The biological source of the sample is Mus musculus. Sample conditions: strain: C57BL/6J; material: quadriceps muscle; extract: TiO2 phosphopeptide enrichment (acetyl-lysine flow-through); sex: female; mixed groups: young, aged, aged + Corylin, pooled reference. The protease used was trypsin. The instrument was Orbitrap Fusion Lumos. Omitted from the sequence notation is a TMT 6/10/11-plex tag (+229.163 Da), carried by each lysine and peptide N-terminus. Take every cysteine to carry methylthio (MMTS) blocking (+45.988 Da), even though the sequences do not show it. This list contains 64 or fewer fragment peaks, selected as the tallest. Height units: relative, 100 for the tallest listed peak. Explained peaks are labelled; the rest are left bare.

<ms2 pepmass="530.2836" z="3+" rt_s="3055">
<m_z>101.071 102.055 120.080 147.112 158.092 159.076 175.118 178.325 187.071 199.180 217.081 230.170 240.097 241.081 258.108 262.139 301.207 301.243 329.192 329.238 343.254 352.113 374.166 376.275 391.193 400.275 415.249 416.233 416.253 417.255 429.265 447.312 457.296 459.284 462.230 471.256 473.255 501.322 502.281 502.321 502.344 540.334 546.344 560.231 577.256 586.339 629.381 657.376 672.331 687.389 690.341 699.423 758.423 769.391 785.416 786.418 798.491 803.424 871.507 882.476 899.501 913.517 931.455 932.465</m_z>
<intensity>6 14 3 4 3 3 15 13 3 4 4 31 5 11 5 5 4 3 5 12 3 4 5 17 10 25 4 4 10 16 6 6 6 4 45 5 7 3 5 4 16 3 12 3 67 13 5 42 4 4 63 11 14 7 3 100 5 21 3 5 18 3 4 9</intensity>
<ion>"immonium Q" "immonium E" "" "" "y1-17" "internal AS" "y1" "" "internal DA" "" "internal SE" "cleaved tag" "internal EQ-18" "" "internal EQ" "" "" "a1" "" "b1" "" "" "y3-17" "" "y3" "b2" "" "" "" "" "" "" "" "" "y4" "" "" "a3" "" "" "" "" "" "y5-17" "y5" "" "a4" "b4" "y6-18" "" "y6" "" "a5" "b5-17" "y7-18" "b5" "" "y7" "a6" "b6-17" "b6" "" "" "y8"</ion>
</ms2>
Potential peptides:
1. VAEQELLDASER: confident, 99%
Modifications: only the fixed ones; Molecular formula: C64[13C]4H114N17[15N]O25; Calculated monoisotopic mass: 1587.8307 Da; Share of listed intensity explained: 72%; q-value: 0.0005; From protein: Myosin-4 (Myh4, Q5SX39); Protein positions: 1705-1716; Observed mass: 1587.829 Da